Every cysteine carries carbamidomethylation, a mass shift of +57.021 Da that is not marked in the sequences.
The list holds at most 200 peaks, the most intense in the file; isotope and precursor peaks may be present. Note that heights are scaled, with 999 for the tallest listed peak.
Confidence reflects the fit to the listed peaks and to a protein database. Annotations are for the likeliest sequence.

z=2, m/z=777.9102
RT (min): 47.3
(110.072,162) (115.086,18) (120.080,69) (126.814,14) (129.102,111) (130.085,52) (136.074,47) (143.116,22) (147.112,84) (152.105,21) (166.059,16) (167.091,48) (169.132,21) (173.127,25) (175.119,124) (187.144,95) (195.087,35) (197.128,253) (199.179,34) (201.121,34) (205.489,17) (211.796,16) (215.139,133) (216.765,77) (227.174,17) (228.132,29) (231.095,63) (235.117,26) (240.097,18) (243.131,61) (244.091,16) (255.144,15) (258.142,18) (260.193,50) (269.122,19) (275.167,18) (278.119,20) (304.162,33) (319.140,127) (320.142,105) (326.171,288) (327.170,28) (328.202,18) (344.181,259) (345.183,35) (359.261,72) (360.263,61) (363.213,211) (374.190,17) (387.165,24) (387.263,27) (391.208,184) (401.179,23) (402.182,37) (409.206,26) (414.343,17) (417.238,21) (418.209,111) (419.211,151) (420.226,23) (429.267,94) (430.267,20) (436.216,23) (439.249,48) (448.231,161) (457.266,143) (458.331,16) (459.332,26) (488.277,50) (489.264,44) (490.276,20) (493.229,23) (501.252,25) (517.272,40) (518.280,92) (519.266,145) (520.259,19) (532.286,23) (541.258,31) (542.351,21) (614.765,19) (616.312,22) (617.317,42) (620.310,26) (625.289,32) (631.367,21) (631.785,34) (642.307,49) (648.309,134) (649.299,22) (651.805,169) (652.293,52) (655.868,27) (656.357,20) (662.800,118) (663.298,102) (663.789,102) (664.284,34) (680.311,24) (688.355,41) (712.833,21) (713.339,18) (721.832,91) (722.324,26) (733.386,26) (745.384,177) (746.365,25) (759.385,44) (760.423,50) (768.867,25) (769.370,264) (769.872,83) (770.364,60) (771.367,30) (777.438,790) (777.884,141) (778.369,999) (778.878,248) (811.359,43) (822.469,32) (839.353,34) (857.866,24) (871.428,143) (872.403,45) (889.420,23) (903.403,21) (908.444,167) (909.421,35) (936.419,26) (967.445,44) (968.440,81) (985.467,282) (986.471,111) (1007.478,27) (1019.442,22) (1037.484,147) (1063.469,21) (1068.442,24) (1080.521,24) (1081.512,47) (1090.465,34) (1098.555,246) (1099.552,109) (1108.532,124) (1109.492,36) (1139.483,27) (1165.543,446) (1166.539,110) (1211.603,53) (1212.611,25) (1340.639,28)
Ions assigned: 147.112 = y1+, 489.264 = y4+, 871.428 = y7+, 436.216 = y7++, 985.467 = y8+, 1098.555 = y9+, 215.139 = b2+, 344.181 = b3+, 457.266 = b4+, 129.102 = y1-H2O+, 130.085 = y1-NH3+, 625.289 = y5-NH3+, 968.440 = y8-NH3+, 197.128 = b2-H2O+, 326.171 = b3-H2O+, 439.249 = b4-H2O+, 187.144 = a2+, 429.267 = a4+, 110.072 = imm. H, 345.183 = b3+ iso1, 430.267 = a4+ iso1, 986.471 = y8+ iso1, 1099.552 = y9+ iso1
First choice: LTEIINTQH(ox)ENVK [0.75]

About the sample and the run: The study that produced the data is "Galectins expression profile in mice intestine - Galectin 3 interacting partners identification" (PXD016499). The biological material was derived from Mus musculus. Sample conditions: strain: C57BL/6; material: jejunum enterocytes. The proteins had been digested by trypsin. MS/MS fragmentation: HCD.